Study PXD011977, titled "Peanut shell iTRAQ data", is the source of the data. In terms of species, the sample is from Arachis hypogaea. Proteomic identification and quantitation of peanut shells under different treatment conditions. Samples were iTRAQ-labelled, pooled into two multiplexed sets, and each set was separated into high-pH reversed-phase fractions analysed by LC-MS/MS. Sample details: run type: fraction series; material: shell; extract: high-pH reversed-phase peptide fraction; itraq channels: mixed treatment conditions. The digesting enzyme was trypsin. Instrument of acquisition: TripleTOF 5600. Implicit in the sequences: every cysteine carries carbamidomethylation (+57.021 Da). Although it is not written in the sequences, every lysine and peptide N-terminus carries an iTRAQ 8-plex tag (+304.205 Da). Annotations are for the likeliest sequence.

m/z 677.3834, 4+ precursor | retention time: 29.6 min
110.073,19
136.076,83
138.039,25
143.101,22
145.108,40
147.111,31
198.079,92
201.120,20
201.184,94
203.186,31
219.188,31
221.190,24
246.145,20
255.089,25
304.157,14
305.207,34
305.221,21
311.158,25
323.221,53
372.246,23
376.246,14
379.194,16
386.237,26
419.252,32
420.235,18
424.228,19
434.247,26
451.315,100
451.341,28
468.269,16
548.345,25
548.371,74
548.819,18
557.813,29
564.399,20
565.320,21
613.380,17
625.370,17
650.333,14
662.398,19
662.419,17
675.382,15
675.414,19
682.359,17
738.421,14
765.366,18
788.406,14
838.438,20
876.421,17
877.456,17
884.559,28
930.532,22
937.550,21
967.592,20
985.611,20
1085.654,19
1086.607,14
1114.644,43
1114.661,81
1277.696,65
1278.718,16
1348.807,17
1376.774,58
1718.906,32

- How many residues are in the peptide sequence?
  The peptide is 18 residues long.

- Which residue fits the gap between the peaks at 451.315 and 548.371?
  The two peaks differ by 97.056; this matches proline (P), residue mass 97.053.

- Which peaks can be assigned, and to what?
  {"Y immonium": 136.076, "b4++": 386.237, "y1": 451.315, "y2": 548.371, "b7-H2O++": 548.819, "y3": 662.419, "b10++": 738.421, "b5": 884.559, "b6-H2O": 967.592, "b6": 985.611, "y7-NH3": 1086.607, "b7": 1114.644, "b8": 1277.696, "b9": 1376.774, "b12": 1718.906}

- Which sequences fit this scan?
  RNPVLTEYVVQDLNVNPK (confident)

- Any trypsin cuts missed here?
  Missed after R1; count 1.

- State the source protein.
  Methyltransferase type 11 domain-containing protein (Ahy_A05g023365, A0A445D3B2), residues 216 to 233 (other genes whose proteins hold it: 1).

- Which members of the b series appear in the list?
  b4, b5, b6, b7, b8, b9, b10 and b12.

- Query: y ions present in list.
  y1, y2 and y3.